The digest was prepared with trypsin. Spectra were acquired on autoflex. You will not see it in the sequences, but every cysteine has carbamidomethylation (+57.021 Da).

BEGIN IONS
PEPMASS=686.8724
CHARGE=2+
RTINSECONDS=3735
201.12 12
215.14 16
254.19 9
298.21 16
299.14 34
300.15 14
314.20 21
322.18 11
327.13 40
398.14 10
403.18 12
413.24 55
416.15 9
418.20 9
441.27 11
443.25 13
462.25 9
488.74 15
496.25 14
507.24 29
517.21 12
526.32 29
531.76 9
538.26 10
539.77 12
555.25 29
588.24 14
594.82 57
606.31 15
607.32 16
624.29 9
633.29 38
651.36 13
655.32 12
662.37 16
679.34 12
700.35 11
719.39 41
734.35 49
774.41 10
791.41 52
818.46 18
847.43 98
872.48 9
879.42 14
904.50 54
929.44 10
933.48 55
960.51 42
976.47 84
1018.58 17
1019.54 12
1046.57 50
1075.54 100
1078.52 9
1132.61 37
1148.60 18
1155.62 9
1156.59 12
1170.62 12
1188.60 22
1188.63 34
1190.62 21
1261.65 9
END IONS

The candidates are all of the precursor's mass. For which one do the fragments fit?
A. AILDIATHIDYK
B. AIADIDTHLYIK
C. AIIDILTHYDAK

C
Count of matched b and y ions: 9 for A, 4 for B and 13 for C.

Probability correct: 99%
Ion assignments: 201.12 y2-NH3, 298.21 b3, 413.24 b4, 416.15 internal HYD, 496.25 y4, 526.32 b5, 594.82 y10++, 633.29 y5, 651.36 y11++, 734.35 y6, 847.43 y7, 960.51 y8, 1075.54 y9, 1155.62 b10, 1170.62 y10-H2O, 1188.63 y10